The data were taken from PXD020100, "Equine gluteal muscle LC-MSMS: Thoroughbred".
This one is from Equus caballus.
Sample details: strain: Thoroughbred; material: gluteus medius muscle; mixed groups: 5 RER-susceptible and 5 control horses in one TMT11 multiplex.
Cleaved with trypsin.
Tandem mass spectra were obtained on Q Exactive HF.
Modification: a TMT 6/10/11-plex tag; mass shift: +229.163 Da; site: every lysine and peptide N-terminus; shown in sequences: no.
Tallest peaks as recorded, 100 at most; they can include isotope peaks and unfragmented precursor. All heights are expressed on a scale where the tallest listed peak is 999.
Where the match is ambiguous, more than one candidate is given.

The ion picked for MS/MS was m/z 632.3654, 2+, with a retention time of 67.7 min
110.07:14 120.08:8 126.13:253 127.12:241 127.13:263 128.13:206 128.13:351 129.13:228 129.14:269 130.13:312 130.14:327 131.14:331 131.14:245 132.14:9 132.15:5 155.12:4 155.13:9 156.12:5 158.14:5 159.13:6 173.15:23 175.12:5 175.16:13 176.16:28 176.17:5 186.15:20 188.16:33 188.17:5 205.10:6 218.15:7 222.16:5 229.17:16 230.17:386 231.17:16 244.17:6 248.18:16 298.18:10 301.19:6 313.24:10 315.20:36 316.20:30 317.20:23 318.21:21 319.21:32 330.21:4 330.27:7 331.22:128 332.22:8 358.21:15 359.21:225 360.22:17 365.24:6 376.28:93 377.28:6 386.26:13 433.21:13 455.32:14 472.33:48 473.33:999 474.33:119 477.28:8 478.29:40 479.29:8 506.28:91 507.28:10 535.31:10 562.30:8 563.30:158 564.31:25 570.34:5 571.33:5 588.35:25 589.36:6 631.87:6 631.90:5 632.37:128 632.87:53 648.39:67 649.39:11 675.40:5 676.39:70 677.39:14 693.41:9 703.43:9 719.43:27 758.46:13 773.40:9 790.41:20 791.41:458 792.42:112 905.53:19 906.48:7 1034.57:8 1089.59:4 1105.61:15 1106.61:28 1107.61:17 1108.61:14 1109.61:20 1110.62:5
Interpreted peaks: y1 +K (376.28) | y2 +P (473.33) | y3 +D (588.35) | y5 +GI (758.46) | y6 +F (905.53) | b1 +E (359.21) | b2 +F (506.28) | b3 +G (563.30) | b4 +I (676.39) | b5 +D (791.41) | y2-H2O (455.32) | y3-H2O (570.34) | y3-NH3 (571.33) | b5-H2O (773.40) | a1 (331.22) | a2 (478.29) | a3 (535.31) | a4 (648.39) | prec++ (632.37) | int FG (205.10) | int FGID (433.21) | Imm-F (120.08) | whole tag (230.17) | reporter ion (126.13) | reporter ion (127.12) | reporter ion (127.13) | reporter ion (128.13) | reporter ion (128.13) | reporter ion (129.13) | reporter ion (129.14) | reporter ion (130.13) | reporter ion (130.14) | reporter ion (131.14) | reporter ion (131.14) | reporter ion 13C (132.14) | reporter ion 13C (132.15) | whole tag 13C (231.17) | a1 13C (332.22) | b1 13C (360.22) | y1 13C (377.28) | y2 13C (474.33) | a2 13C (479.29) | b2 13C (507.28) | b3 13C (564.31) | y3 13C (589.36) | prec++ 13C (632.87) | a4 13C (649.39) | b4 13C (677.39) | b5 13C (792.42)
Peptide: EFGIDPK
Conf.: almost certain
Modified residues: only the fixed ones; Calculated mass: 1262.7276 Da; Matched intensity: 90%; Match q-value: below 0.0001; Neutral mass: 1262.716 Da